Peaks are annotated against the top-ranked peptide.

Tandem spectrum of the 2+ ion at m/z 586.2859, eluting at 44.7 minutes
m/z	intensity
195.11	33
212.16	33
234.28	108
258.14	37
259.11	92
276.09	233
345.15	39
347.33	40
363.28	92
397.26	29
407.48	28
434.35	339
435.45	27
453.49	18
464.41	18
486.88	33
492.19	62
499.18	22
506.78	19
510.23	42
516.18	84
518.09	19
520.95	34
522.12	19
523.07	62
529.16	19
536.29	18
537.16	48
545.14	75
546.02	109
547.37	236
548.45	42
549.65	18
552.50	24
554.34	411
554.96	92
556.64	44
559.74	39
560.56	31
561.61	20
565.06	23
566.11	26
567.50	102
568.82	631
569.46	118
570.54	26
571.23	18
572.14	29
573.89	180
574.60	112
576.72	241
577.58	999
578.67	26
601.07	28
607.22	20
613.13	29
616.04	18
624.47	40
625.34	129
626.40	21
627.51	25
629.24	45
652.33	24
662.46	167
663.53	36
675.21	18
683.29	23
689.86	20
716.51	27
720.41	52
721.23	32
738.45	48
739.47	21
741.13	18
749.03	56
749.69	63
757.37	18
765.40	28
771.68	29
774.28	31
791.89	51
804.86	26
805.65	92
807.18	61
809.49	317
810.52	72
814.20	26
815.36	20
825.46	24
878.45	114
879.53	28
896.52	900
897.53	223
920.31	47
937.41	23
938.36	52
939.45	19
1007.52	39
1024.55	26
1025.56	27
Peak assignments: 234.28 (y2), 347.33 (y3), 434.35 (y4), 547.37 (y5), 662.46 (y6), 809.49 (y7), 896.52 (y8), 1024.55 (y9), 276.09 (b2), 363.28 (b3), 510.23 (b4), 625.34 (b5), 738.45 (b6), 825.46 (b7), 1025.56 (b9), 878.45 (y8-H2O), 258.14 (b2-H2O), 259.11 (b2-NH3), 345.15 (b3-H2O), 492.19 (b4-H2O), 720.41 (b6-H2O), 577.58 (precursor-H2O^2+), 435.45 (y4 13C), 548.45 (y5 13C), 626.40 (b5 13C), 663.53 (y6 13C), 739.47 (b6 13C), 810.52 (y7 13C), 897.53 (y8 13C)
Proposed sequence: M(ox)QSFDISISK 99%
Modified residues: oxidation on M1
Formula: C50H82N12O18S
Precursor error: -1.6 ppm
Backbone bonds with an ion: 9 of 9
Protein match: Fibropellin-1 (A0A8W8JHD7)
Protein positions: 1539-1548
Organism: Magallana gigas
Observed mass: 1170.557 Da
Residues whose order the peaks leave open: none

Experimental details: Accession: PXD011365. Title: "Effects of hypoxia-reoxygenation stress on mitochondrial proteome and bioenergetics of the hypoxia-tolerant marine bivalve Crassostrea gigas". The sample was prepared from Magallana gigas. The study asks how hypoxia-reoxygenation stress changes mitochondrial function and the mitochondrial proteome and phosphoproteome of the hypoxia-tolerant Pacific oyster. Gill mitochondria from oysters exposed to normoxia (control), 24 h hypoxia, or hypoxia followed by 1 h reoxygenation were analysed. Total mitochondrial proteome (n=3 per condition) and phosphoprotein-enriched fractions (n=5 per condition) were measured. Sample details: material: gill mitochondria. Cleaved with trypsin. The peptide ions were fragmented by CID. Fragment m/z values are accurate only to about 0.5.